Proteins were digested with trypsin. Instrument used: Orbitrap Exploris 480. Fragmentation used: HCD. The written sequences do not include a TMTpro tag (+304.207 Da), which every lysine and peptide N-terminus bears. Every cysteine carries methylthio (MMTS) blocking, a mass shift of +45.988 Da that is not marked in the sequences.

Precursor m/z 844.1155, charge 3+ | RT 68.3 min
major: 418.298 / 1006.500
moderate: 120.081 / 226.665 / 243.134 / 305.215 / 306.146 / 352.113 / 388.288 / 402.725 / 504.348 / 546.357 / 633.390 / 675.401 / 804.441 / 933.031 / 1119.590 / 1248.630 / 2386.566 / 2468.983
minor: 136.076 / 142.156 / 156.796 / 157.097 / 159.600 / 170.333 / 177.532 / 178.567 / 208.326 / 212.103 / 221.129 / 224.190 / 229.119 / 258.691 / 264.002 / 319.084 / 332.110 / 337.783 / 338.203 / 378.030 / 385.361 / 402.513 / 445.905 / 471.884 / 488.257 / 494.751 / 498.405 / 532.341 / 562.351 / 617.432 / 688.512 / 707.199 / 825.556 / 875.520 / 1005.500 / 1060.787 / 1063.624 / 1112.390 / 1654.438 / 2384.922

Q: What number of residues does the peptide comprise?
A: Residue count: 17.

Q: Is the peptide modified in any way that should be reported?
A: None.

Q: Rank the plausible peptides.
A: LQEESDLELAKETFGVN
Estimated confidence: very strong, 99%

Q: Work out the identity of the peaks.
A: 418.298 -> b1 | 546.357 -> b2 | 675.401 -> b3 | 804.441 -> b4 | 1006.500 -> b6 | 1119.590 -> b7 | 1248.630 -> b8 | 933.031 -> b11++ | 157.097 -> internal GV | 229.119 -> internal DL | 243.134 -> internal LE | 306.146 -> internal TFG | 332.110 -> internal ESD | 504.348 -> internal AK | 562.351 -> internal KE | 617.432 -> internal LAK | 633.390 -> internal AKE | 120.081 -> imm F | 305.215 -> whole tag